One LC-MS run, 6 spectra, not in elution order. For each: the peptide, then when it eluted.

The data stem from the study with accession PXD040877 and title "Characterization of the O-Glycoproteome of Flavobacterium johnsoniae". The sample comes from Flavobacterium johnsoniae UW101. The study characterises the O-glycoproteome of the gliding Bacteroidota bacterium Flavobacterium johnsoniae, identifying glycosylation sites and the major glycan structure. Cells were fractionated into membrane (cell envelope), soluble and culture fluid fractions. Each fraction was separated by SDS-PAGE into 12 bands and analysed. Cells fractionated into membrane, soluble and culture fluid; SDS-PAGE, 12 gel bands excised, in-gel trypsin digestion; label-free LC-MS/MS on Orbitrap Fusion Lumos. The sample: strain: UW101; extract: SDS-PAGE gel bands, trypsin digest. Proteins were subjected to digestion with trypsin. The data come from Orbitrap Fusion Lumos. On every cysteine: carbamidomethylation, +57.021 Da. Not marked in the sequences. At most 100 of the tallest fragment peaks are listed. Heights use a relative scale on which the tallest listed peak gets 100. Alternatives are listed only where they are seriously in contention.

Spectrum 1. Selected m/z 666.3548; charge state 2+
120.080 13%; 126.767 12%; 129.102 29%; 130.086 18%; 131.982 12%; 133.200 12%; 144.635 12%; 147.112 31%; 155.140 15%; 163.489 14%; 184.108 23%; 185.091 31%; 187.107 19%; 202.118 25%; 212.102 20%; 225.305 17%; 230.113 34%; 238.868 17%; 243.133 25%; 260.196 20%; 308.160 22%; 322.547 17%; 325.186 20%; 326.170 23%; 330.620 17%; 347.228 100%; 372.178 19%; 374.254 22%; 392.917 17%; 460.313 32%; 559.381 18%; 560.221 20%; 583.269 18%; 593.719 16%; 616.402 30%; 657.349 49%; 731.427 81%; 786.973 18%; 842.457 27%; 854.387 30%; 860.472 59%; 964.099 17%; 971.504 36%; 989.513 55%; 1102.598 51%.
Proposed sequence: QTLEEN[+0.9840]GVISLK
Confidence in the match: 99%
Explained peaks: 129.102 is y1-H2O, 130.086 is y1-NH3, 147.112 is y1, 202.118 is a2, 212.102 is b2-H2O, 230.113 is b2, 243.133 is int. LE, 260.196 is y2, 325.186 is b3-H2O, 326.170 is b3-NH3, 347.228 is y3, 372.178 is int. LEE, 460.313 is y4, 559.381 is y5, 583.269 is b5-H2O, 616.402 is y6, 657.349 is precursor-H2O^2, 731.427 is y7, 842.457 is y8-H2O, 854.387 is b8-H2O, 860.472 is y8, 971.504 is y9-H2O, 989.513 is y9, 1102.598 is y10
Eluted at 36.5 min

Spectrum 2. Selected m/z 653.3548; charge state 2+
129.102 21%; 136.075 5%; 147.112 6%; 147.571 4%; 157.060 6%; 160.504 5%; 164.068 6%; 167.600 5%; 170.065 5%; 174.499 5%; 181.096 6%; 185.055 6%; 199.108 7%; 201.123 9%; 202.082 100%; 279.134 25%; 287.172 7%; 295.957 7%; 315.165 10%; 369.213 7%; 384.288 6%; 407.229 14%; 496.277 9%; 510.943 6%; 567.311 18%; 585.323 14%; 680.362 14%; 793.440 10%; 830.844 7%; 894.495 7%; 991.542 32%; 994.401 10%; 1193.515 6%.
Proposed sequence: SNIPTISSVKPY
Confidence in the match: 99%
Explained peaks: 136.075 is Y immonium, 181.096 is int. PT-H2O, 185.055 is b2-NH3, 199.108 is int. PT, 201.123 is int. IS, 202.082 is b2, 279.134 is y2, 287.172 is a3, 315.165 is b3, 407.229 is y3, 496.277 is y9^2, 585.323 is int. PTISSV, 680.362 is y6, 793.440 is y7, 894.495 is y8, 991.542 is y9
Eluted at 36.9 min

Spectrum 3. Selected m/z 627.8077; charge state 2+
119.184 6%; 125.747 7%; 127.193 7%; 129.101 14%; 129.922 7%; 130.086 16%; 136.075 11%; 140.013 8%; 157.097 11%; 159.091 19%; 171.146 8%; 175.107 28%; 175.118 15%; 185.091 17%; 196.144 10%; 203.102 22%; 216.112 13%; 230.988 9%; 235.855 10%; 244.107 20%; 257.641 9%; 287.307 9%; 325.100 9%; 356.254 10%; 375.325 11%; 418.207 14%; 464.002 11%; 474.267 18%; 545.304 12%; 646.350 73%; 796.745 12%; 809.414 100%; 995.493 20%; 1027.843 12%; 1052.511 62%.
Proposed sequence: TTGWYTAELGR
Confidence in the match: 99%
Explained peaks: 136.075 is Y immonium, 159.091 is W immonium, 175.107 is a2, 175.118 is y1, 185.091 is b2-H2O, 203.102 is b2, 216.112 is int. GW-CO, 244.107 is int. GW, 474.267 is y4, 545.304 is y5, 646.350 is y6, 809.414 is y7, 995.493 is y8, 1052.511 is y9
Eluted at 35.8 min

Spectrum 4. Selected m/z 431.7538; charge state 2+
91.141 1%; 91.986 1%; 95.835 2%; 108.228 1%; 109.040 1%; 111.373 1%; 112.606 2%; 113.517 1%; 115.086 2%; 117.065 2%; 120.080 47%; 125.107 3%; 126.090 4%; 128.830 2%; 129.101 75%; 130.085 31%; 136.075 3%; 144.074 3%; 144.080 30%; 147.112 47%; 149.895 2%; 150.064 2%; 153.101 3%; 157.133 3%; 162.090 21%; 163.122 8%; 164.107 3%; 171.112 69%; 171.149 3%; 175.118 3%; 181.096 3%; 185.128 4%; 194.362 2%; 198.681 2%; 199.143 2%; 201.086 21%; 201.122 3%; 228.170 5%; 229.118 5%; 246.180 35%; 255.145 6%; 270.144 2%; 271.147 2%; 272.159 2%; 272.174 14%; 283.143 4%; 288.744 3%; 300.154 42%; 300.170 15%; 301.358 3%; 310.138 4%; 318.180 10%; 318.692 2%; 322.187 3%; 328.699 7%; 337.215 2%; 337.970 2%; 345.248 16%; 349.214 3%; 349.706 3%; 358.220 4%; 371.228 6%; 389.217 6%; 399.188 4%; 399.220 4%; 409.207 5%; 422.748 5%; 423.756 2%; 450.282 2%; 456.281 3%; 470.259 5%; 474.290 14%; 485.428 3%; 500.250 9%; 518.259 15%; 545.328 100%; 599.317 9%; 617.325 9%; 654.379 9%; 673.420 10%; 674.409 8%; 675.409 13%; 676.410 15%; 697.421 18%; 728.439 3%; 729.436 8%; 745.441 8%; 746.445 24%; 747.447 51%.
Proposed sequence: [+42.0106]-FKAEVVK
Confidence in the match: 90%
Explained peaks: 120.080 is F immonium, 129.101 is y1-H2O, 130.085 is y1-NH3, 147.112 is y1, 162.090 is a1, 171.149 is int. VV-CO, 199.143 is int. VV, 201.086 is int. AE, 201.122 is int. EV-CO, 228.170 is y2-H2O, 229.118 is int. EV, 246.180 is y2, 300.154 is int. AEV, 300.170 is b2-H2O, 318.180 is b2, 328.699 is y6-NH3^2, 337.215 is y6^2, 345.248 is y3, 389.217 is b3, 399.220 is int. AEVV, 422.748 is precursor-H2O^2, 456.281 is y4-H2O, 474.290 is y4, 500.250 is b4-H2O, 518.259 is b4, 545.328 is y5, 599.317 is b5-H2O, 617.325 is b5, 673.420 is y6
Eluted at 29.5 min

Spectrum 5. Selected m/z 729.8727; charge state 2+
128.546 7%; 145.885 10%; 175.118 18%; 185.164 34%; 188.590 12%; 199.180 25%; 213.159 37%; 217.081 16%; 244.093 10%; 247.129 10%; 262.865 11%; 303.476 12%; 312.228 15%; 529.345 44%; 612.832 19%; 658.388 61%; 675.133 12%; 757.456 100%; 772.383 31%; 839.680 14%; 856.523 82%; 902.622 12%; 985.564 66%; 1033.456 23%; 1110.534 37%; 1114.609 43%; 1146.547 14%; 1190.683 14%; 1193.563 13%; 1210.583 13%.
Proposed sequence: TDQEEVVEGVVVR
Confidence in the match: 99%
Explained peaks: 175.118 is y1, 217.081 is b2, 244.093 is int. DQ, 529.345 is y5, 612.832 is y11-H2O^2, 658.388 is y6, 757.456 is y7, 856.523 is y8, 985.564 is y9, 1114.609 is y10
Eluted at 35.7 min

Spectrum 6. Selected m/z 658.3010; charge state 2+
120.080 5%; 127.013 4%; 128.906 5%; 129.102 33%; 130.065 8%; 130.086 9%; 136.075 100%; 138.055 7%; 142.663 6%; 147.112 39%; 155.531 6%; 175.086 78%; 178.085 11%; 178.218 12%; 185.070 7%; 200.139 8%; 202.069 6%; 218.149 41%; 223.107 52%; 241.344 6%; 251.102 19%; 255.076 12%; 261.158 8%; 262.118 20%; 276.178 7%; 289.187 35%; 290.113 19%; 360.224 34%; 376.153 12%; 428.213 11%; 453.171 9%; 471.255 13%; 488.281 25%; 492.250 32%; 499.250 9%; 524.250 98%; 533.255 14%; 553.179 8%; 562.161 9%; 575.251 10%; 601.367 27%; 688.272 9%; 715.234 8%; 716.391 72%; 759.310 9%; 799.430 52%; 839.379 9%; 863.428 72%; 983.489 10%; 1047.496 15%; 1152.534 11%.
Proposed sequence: YSW[+15.9949]M[+15.9949]DIQAAAK
Confidence in the match: 90%
Explained peaks: 129.102 is y1-H2O, 130.086 is y1-NH3, 136.075 is Y immonium, 147.112 is y1, 200.139 is y2-H2O, 218.149 is y2, 223.107 is a2, 251.102 is b2, 262.118 is int. SW[+15.9949]-CO, 289.187 is y3, 290.113 is int. SW[+15.9949], 360.224 is y4, 376.153 is int. M[+15.9949]DI, 428.213 is int. DIQA, 471.255 is y5-NH3, 488.281 is y5, 524.250 is y9-H2O^2, 533.255 is y9^2, 601.367 is y6, 715.234 is b5, 716.391 is y7, 799.430 is y8-CH4SO, 863.428 is y8, 1047.496 is y9-H2O, 1152.534 is y10
Eluted at 34.5 min